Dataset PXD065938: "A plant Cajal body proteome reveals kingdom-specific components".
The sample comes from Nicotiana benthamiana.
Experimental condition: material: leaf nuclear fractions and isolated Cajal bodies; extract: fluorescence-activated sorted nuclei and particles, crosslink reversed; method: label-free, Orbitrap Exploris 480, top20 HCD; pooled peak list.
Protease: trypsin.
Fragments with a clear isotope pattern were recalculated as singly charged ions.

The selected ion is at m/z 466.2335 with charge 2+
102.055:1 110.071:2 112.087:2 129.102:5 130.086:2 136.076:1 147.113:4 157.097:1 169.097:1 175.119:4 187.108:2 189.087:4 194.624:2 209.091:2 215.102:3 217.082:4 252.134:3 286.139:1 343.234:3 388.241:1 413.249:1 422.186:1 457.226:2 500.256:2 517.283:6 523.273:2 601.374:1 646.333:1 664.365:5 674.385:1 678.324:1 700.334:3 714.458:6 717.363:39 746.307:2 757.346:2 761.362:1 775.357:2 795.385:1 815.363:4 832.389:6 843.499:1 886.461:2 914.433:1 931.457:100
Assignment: DVAEERGR
Probability correct: 80%
Alternatives: VDAEERGR 15%
The order of two neighbouring residues is in doubt.
Marked peaks for the first candidate:
175.119	y_1
388.241	y_3
517.283	y_4
717.363	y_6
215.102	b_2
286.139	b_3
757.346	b_7
500.256	y_4-NH3
187.108	a_2
457.226	p-H2O 2+
931.457	p
102.055	imm E
112.087	imm R-NH3